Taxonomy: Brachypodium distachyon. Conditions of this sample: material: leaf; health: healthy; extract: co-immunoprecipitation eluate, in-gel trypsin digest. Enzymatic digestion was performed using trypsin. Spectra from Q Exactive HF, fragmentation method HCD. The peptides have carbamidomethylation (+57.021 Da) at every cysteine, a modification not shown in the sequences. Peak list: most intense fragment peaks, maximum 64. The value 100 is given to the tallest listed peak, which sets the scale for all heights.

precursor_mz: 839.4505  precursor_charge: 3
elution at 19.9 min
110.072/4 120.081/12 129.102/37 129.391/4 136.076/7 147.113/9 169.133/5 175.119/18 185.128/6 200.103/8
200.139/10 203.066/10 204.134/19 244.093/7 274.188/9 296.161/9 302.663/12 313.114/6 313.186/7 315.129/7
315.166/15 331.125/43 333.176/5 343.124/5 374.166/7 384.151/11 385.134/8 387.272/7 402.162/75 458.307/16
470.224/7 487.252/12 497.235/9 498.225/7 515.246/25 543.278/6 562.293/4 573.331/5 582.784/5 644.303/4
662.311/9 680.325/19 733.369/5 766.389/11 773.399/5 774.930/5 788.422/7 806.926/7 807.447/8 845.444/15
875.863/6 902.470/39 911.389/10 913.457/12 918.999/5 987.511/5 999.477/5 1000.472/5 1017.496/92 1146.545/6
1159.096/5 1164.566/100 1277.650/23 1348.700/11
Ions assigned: 147.113 y(1)+, 204.134 y(2)+, 333.176 y(3)+, 680.325 y(6)+, 1159.096 y(20)++, 200.139 b(2)+, 315.166 b(3)+, 543.278 b(5)+, 918.999 b(16)++, 129.102 y(1)-H2O+, 662.311 y(6)-H2O+, 136.076 Y immonium
Proposed peptide: AKDLDKEERPEVLSILPSYEGK
Conf.: 90%
Alternative assignments: none close
Mods: none; Share of listed intensity explained: 16%; Species: Brachypodium distachyon; Stretches of unproven order: A1-K2, L4-D5, K6-L16, P17-Y19